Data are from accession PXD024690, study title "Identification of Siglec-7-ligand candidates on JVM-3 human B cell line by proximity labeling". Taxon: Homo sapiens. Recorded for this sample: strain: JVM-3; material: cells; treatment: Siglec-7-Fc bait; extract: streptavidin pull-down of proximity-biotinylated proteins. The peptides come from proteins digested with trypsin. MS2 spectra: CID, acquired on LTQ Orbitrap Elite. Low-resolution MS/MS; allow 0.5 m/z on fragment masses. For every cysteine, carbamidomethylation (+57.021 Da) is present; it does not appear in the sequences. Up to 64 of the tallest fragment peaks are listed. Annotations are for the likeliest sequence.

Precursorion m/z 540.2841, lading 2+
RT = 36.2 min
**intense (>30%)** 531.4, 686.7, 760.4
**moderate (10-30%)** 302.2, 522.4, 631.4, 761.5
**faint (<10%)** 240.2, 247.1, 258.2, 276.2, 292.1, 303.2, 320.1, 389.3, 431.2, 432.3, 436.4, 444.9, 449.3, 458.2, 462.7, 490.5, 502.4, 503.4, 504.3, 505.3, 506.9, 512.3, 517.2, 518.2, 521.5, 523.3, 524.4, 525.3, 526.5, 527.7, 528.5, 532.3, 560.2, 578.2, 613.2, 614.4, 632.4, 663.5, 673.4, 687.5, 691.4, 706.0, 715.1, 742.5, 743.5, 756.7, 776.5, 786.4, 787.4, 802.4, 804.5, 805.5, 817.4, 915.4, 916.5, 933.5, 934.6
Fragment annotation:
276.2: y2
389.3: y3
502.4: y4
631.4: y5
760.4: y6
444.9: y7++
449.3: b3
578.2: b4
691.4: b5
804.5: b6
933.5: b7
258.2: y2-H2O
742.5: y6-H2O
302.2: b2-H2O
431.2: b3-H2O
560.2: b4-H2O
673.4: b5-H2O
786.4: b6-H2O
915.4: b7-H2O
531.4: precursor-H2O++
503.4: y4 isotope
632.4: y5 isotope
761.5: y6 isotope
805.5: b6 isotope
934.6: b7 isotope
Hits:
1) (fo)-YKEELIEK (probable, 85%)
Modified residues: formylation on the N-terminus
Protein match: Ribosomal protein uL24-like (RPL26L1, Q9UNX3)
Location: 135-142
Organism: Homo sapiens
Measured neutral mass: 1078.554 Da
Order not fixed by the main ion series: none